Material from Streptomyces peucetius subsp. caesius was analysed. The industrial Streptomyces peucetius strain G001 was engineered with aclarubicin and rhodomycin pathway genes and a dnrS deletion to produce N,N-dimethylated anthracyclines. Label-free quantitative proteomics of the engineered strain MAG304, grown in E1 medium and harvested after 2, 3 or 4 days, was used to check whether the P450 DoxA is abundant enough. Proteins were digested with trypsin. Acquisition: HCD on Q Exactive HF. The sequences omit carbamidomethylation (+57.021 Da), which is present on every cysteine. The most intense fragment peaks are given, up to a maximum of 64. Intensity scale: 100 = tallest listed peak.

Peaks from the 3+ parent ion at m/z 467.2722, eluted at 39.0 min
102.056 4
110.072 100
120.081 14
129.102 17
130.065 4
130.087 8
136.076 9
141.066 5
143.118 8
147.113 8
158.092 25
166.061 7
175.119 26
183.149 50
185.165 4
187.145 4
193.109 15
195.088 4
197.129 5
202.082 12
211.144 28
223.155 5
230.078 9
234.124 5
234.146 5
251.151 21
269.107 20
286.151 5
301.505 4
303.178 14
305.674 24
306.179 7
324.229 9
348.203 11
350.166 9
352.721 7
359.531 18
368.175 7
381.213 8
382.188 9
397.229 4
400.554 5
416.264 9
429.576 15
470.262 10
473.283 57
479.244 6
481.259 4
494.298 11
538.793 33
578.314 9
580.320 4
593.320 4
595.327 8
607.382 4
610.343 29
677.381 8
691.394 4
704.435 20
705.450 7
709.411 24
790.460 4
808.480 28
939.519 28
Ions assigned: 110.072 = Imm-H | 158.092 = y1-NH3 | 175.119 = y1 | 183.149 = a2 | 195.088 = int. HG | 211.144 = b2 | 223.155 = int. LH-CO | 251.151 = int. LH | 269.107 = int. HM | 286.151 = y3-NH3 | 303.178 = y3 | 305.674 = y6++ | 324.229 = b3 | 348.203 = int. PLH | 359.531 = y10+++ | 368.175 = int. HMV | 382.188 = int. LHM | 397.229 = y11+++ | 416.264 = y4 | 429.576 = y12+++ | 470.262 = y9++ | 473.283 = y5 | 479.244 = int. PLHM | 481.259 = int. LHMV | 538.793 = y10++ | 578.314 = int. PLHMV | 593.320 = y6-NH3 | 610.343 = y6 | 677.381 = int. PLHMVV | 691.394 = b6 | 709.411 = y7 | 790.460 = b7 | 808.480 = y8 | 939.519 = y9
First choice: LPLHMVVHGIGAR [0.99]
Mods: none; Matched intensity: 73%; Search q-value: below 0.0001; Protein match: DNA ligase (ligA, A0ABY6IFE1); Location: 226-238; Protein's organism: Streptomyces peucetius; Measured neutral mass: 1398.795 Da